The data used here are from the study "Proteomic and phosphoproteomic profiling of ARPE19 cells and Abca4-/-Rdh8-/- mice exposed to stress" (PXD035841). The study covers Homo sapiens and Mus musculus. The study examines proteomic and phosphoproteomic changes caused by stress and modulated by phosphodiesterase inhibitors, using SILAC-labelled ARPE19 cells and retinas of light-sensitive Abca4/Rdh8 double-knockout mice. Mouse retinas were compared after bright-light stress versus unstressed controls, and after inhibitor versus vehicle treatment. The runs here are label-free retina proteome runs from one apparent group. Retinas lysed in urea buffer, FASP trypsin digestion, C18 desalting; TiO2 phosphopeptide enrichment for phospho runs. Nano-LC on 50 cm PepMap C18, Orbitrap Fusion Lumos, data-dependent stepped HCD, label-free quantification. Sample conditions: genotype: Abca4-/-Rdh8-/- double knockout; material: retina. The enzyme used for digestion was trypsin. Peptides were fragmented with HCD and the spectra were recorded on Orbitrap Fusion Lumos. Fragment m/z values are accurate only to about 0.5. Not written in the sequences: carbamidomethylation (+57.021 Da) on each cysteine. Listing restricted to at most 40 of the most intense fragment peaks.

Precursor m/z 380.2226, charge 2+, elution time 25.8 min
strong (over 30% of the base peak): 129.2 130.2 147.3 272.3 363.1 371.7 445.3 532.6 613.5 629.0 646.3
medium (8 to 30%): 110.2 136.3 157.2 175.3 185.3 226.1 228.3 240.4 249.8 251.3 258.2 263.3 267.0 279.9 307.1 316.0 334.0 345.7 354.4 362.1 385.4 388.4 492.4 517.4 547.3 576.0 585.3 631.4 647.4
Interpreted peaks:
  147.3 y1 +K
  388.4 y3 +LK
  445.3 y4 +G
  613.5 b6
  129.2 y1-H2O
  258.2 y2-NH3
  371.7 p-H2O²⁺
Candidates: {"AQDGLKK": "50%", "QSVGIQK": "5%"}
Another sequence also explains some of the peaks.